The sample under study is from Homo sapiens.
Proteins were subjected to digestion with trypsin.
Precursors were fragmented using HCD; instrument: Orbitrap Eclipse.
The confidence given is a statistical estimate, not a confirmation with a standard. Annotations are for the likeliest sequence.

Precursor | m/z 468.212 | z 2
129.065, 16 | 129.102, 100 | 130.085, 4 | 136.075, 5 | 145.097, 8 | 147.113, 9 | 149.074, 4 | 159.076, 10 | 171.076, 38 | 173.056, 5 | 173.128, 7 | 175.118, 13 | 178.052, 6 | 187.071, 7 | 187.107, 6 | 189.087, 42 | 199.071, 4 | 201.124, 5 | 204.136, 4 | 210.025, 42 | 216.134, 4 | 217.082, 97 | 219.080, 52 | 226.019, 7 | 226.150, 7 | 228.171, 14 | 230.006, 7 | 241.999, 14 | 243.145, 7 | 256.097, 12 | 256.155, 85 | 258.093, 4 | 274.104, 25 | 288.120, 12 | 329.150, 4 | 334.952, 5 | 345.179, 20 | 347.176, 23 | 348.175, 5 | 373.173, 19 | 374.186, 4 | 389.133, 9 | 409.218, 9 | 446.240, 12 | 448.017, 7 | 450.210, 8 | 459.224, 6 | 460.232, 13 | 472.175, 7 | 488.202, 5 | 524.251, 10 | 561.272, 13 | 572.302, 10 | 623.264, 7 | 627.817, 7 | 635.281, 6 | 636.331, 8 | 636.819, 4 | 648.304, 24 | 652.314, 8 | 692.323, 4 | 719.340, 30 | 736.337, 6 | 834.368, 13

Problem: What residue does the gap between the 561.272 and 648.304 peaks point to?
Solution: The gap equals 87.032 and corresponds to serine (S), which has a residue mass of 87.032.

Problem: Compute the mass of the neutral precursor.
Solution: It is 934.409 Da, since (m/z − 1.00728) × 2 gives that value.

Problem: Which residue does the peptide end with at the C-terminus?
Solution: C, cysteine.

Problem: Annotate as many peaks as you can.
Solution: 219.080 y2 +PC, 347.176 y3 +K, 446.240 y4 +V, 561.272 y5 +D, 648.304 y6 +S, 719.340 y7 +A, 834.368 y8 +D, 217.082 b2 +TD, 288.120 b3 +A, 199.071 b2-H2O, 189.087 a2, 274.104 internal DAS, 373.173 internal ASDV, 389.133 internal DASD

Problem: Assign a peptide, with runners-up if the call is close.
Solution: {"TDASDVKPC": "very strong, 99%"}